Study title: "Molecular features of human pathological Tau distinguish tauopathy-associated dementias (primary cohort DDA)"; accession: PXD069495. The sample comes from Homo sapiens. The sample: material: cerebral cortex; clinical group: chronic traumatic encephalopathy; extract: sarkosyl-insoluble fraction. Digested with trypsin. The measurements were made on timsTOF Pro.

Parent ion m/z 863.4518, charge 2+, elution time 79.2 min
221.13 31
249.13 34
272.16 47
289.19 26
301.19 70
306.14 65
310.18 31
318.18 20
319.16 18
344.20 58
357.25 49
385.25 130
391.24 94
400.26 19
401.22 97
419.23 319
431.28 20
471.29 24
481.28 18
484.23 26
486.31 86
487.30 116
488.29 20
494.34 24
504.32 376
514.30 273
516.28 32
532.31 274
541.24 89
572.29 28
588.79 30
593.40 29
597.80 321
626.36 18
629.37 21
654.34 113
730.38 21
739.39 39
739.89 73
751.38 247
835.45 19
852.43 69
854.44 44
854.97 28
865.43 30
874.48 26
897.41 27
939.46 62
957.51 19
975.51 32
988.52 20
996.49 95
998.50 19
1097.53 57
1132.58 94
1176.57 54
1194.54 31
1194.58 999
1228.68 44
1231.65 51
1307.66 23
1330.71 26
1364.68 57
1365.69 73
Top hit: FTLGLPTGSTPLGC[Propionamide]YK (confidence 99%)
Mods: propionamide on C14; Chemical formula: C79H124N18O23S; Theoretical neutral mass: 1724.8807 Da; Precursor error: +4.8 ppm; Matched intensity: 79%; Measured neutral mass: 1724.889 Da; Specificity: one end was not made by the enzyme; Stretches of unproven order: F1-T2, Y15-K16
Peak annotations:
221.13 a2
249.13 b2
272.16 TLG internal
310.18 y2
344.20 b3-H2O
385.25 TLGL internal
391.24 a4
401.22 b4-H2O
419.23 b4
484.23 y3
504.32 a5
514.30 b5-H2O
532.31 b5
541.24 y4
588.79 y11-H2O++
597.80 y11++
629.37 b6
654.34 y5
730.38 y14-H2O++
739.39 y14++
751.38 y6
852.43 y7
854.44 precursor-H2O++
874.48 b9
939.46 y8
957.51 b10-H2O
975.51 b10
996.49 y9
1097.53 y10
1176.57 y11-H2O
1194.58 y11
1307.66 y12
1364.68 y13
1365.69 y13 iso1